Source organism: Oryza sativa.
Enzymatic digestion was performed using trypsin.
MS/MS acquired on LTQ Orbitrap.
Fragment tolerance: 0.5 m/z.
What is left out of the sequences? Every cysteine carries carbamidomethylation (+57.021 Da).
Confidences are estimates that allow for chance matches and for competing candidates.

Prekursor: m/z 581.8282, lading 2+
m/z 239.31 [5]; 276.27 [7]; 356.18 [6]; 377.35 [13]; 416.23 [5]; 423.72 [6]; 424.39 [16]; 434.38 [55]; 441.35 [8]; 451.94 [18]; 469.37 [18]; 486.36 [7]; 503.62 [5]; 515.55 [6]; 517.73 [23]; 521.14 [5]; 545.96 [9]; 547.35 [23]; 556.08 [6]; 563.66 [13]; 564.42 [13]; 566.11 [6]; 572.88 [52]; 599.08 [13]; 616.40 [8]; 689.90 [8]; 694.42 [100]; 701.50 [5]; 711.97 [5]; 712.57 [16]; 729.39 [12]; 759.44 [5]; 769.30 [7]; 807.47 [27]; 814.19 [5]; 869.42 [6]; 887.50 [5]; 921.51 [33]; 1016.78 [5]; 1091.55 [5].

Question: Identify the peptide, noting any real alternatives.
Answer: AGLNLFLGTEK
Confidence in the match: high, 99%
Could also be: -

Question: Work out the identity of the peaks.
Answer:
* 276.27 = y_2
* 356.18 = b_4
* 377.35 = y_3
* 416.23 = y_4-H2O
* 434.38 = y_4
* 441.35 = a_5
* 469.37 = b_5
* 517.73 = y_9²⁺
* 547.35 = y_5
* 572.88 = p-H2O²⁺
* 616.40 = b_6
* 694.42 = y_6
* 701.50 = a_7
* 712.57 = b_7-NH3
* 729.39 = b_7
* 807.47 = y_7
* 869.42 = b_9-H2O
* 887.50 = b_9
* 921.51 = y_8
* 1091.55 = y_10

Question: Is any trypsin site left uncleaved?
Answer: There are none.